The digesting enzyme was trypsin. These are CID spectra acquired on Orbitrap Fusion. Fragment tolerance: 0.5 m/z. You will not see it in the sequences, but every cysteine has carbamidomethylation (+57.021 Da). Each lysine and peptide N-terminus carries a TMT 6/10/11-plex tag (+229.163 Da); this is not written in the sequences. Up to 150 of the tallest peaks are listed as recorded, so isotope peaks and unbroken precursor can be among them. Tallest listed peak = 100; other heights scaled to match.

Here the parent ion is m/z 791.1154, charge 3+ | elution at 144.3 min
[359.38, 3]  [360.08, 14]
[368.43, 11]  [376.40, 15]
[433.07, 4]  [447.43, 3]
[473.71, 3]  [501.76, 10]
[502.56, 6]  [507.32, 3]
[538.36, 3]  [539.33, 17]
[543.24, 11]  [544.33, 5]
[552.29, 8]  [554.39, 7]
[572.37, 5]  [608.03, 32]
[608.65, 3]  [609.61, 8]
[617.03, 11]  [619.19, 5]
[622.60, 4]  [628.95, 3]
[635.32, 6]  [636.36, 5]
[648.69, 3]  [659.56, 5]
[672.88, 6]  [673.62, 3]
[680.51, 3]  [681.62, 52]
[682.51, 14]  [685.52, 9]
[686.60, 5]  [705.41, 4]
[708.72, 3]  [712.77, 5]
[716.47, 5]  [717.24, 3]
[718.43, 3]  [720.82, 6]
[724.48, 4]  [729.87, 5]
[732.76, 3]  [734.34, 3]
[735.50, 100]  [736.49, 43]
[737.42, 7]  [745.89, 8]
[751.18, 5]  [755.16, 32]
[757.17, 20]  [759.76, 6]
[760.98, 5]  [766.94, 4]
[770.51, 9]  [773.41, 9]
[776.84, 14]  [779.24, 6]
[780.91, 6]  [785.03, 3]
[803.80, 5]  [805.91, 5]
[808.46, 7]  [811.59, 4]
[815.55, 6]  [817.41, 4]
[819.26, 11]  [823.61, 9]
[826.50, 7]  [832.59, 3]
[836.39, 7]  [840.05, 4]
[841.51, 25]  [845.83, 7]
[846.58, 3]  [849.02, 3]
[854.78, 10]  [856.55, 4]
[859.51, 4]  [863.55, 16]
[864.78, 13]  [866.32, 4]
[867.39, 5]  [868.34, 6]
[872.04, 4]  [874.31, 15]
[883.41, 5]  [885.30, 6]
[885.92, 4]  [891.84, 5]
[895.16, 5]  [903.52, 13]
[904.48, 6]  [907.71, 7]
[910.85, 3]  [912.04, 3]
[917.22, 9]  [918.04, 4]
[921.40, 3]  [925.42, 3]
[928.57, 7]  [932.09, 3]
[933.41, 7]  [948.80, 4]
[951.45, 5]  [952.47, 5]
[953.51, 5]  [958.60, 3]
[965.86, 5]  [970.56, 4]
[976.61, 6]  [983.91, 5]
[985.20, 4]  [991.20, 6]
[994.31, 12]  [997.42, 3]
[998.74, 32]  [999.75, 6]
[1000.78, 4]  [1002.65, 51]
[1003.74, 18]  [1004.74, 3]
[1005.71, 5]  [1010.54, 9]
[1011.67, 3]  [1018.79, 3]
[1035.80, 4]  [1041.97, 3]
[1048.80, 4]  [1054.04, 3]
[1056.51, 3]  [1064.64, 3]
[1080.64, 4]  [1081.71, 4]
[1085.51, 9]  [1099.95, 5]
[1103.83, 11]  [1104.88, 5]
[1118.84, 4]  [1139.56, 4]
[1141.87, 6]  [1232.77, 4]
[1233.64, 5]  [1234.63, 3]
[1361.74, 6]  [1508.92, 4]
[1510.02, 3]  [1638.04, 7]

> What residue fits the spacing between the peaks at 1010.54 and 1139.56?
Gap 129.02: glutamate (E), residue mass 129.04.

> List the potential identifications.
{"IQTIFAVTEEFQPVYK": "99%"}

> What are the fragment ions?
y4 = 735.50 | b10^2 = 681.62 | b7 = 1002.65 | y4 M+1 = 736.49 | b11^2 = 755.16 | b15^2 = 998.74 | b9-H2O^2 = 608.03 | b7 M+1 = 1003.74 | y2 = 539.33 | y5 = 863.55 | y1 = 376.40 | b6 = 903.52 | b9^2 = 617.03 | b8 = 1103.83 | y4^2 = 368.43 | b12^2 = 819.26 | b14^2 = 917.22 | y6 = 1010.54 | y9^2 or b4 = 685.52 | y11^2 = 770.51 | b3-H2O = 554.39 | b5-NH3 = 815.55 | b10 = 1361.74 | b6 M+1 = 904.48 | b3 = 572.37 | b8 M+1 = 1104.88 | y7 = 1139.56 | b11 = 1508.92 | b9 = 1232.77 | b11 M+1 = 1510.02 | y6 M+1 = 1011.67 | b5 = 832.59

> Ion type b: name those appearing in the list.
b3, b5, b6, b7, b8, b9, b10, b11, b12, b14 and b15.